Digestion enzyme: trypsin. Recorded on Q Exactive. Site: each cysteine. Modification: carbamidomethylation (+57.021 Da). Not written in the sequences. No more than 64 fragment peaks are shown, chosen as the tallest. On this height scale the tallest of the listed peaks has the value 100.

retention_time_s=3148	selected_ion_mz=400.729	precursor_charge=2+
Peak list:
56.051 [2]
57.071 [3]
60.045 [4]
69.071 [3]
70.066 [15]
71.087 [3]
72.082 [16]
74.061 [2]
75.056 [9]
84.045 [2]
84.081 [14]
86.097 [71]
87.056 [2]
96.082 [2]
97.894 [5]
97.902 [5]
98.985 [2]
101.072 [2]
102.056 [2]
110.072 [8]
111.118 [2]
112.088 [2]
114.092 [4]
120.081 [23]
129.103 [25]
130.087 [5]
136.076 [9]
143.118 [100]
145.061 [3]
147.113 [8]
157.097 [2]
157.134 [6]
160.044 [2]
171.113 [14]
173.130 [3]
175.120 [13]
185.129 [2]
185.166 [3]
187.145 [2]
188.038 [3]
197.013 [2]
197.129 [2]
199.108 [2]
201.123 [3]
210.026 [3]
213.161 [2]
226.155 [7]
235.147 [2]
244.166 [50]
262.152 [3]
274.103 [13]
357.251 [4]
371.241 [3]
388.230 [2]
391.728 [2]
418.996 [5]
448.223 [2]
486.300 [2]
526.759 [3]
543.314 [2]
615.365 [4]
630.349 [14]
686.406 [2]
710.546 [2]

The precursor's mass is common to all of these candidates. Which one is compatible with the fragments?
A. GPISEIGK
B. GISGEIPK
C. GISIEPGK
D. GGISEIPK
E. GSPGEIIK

Choice B (GISGEIPK). Count of matched b and y ions: 1 for A, 7 for B, 4 for C, 5 for D and 2 for E.

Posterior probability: 99%
Peaks accounted for:
imm. S: 60.045
imm. P: 70.066
imm. E-H2O: 84.045
imm. K-NH3: 84.081
imm. L/I: 86.097
imm. E: 102.056
y1-H2O: 129.103
y1-NH3: 130.087
a2: 143.118
internal-SG: 145.061
y1: 147.113
b2: 171.113
internal-IS-CO: 173.130
internal-IS: 201.123
y2-H2O: 226.155
y2: 244.166
internal-SGE: 274.103
y3: 357.251
precursor-H2O++: 391.728
y4: 486.300
y5: 543.314
y6: 630.349